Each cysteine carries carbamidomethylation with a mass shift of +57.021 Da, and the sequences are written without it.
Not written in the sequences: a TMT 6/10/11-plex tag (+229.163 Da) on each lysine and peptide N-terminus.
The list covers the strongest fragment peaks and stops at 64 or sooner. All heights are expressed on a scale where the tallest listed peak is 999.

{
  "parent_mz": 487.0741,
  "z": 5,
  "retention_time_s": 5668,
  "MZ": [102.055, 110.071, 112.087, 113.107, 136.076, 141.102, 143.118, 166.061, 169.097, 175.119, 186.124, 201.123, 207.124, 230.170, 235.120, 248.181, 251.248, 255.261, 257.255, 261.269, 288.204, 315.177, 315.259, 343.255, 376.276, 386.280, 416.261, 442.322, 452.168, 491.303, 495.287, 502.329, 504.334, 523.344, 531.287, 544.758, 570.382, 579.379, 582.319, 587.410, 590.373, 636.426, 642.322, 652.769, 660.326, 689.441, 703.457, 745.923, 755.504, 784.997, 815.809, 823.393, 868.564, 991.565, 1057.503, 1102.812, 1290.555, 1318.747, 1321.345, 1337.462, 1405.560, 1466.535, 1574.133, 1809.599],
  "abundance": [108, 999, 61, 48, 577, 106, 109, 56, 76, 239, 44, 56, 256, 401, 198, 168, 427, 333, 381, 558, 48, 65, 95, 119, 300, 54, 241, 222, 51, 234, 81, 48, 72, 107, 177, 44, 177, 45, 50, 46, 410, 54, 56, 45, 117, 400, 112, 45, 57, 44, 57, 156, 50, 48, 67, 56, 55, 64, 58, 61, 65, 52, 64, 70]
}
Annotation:
immonium H	110.071
immonium Y	136.076
intact tag	230.170
y4	416.261
y1	175.119
b11+++	491.303
y5	531.287
y7	823.393
b1	343.255
y6	660.326
immonium E	102.055
a1	315.259
y9	1057.503
immonium R-NH3	112.087
y6-H2O	642.322
y2	288.204
Proposed sequence: LTTLRPIVNHPHYEDAGLR (confident, 99%)
Modifications: only the fixed ones
Formula: C106[13C]4H176N31[15N]O30
Calculated mass: 2430.3335 Da
Mass error: +0.3 ppm
Matched intensity: 38%
Cleavages seen: 9 of 18
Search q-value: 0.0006
Protein match: Uncharacterized protein (MGAL_10B077432, A0A8B6EHV2)
Measured neutral mass: 2430.334 Da
Stretches of unproven order: T2-H10, A16-G17

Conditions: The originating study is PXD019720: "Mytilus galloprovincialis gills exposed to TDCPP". Sample origin: Mytilus galloprovincialis. Peptides were produced with trypsin as the protease. Source instrument: LTQ Orbitrap Elite.